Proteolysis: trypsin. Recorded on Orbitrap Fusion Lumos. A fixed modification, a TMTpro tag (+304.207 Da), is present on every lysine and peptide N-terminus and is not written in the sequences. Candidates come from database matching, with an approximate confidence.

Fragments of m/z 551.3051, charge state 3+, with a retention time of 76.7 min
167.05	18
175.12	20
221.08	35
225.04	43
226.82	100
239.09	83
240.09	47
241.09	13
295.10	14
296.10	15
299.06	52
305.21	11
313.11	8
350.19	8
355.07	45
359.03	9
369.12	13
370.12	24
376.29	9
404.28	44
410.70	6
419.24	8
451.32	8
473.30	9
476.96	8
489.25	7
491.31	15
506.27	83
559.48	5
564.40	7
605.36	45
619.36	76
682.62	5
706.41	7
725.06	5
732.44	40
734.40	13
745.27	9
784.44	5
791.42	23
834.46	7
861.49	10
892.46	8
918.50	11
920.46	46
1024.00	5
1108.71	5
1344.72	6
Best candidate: VSNEGELIAM[Oxidation]IR
How sure: uncertain
Lower-ranked matches: VSNEGELISMIR (outside chance)
Peaks accounted for, assuming the first:
y1: 175.12
y4: 506.27
y5: 619.36
y6: 732.44
y7: 861.49
y8: 918.50
b1: 404.28
b2: 491.31
b3: 605.36
b4: 734.40
b5: 791.42
b6: 920.46
y4-NH3: 489.25
b2-H2O: 473.30
a1: 376.29
a4: 706.41
a6: 892.46
whole tag: 305.21